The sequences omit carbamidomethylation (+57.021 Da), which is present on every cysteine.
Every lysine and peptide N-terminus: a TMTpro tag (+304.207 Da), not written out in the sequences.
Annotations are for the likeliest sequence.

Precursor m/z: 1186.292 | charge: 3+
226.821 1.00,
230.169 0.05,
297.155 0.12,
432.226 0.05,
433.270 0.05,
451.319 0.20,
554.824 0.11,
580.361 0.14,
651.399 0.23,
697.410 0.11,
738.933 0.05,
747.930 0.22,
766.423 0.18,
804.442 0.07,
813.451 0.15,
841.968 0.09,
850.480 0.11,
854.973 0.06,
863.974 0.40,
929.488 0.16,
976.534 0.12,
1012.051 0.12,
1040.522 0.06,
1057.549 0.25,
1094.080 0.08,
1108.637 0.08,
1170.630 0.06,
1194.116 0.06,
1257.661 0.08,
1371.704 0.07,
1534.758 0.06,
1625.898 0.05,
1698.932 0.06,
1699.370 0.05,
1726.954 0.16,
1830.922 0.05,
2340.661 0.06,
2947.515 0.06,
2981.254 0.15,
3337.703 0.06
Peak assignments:
y1+ 451.319
y2+ 580.361
y3+ 651.399
y4+ 766.423
y5+ 929.488
y6+ 1057.549
y7+ 1170.630
y8+ 1257.661
y9+ 1371.704
y10+ 1534.758
y13+ 1830.922
b2+ 433.270
b8+ 1108.637
b8++ 554.824
b11++ 697.410
b12++ 747.930
b13+ 1625.898
b13++ 813.451
b14+ 1726.954
b14++ 863.974
b16++ 976.534
b17++ 1012.051
b20++ 1194.116
y6-NH3+ 1040.522
b12-H2O++ 738.933
b13-H2O++ 804.442
b14-H2O++ 854.973
internal-PQA 297.155
Possible peptides:
* GAPRPLPDTLATMTPQAYNSIQYDAEK | secure
Chemical formula: C145[13C]14H252N36[15N]4O49S | Monoisotopic mass: 3555.8529 Da | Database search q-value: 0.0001 | Measured neutral mass: 3555.854 Da

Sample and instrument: Protease used: trypsin. Instrument = Orbitrap Fusion Lumos.